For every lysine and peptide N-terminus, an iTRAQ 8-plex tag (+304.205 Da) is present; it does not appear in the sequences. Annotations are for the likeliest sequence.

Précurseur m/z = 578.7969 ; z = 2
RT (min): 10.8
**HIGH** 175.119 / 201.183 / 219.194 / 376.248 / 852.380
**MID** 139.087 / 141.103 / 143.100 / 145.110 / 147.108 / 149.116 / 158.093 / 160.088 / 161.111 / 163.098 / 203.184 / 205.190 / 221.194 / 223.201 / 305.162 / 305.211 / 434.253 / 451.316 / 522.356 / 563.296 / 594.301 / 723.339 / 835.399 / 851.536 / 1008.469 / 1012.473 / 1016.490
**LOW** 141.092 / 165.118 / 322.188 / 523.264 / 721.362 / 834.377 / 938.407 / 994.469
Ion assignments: 175.119 -> y1 +R; 322.188 -> y2 +F; 523.264 -> y4 +SN; 594.301 -> y5 +A; 723.339 -> y6 +E; 434.253 -> b1 +E; 563.296 -> b2 +E; 721.362 -> b4 +AS; 835.399 -> b5 +N; 158.093 -> y1-NH3; 305.162 -> y2-NH3; 305.211 -> tag ion
Rank 1: EEASNFR
Confidence in the match: near certain, 99%
Mods: only the fixed ones
Elemental formula: C42[13C]7H77N14[15N]O17
Calculated monoisotopic mass: 1155.5827 Da
Share of listed intensity explained: 26%
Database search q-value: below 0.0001
Source protein: Proteasome subunit alpha type (A0A3Q1FIS5)
Protein's organism: Acanthochromis polyacanthus
Measured neutral mass: 1155.579 Da
Order taken from the database: none

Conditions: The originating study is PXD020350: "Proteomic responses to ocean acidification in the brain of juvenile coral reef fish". The analysed material came from Acanthochromis polyacanthus. Sample conditions: material: whole brain; time: juvenile, 5 weeks old; extract: protein, tryptic peptides, SCX fractionated; mixed channels: control and elevated CO2 (short-term, long-term, inter-generational) for sensitive and tolerant parental phenotypes. For digestion, trypsin was used. Instrument for these spectra: Q Exactive HF.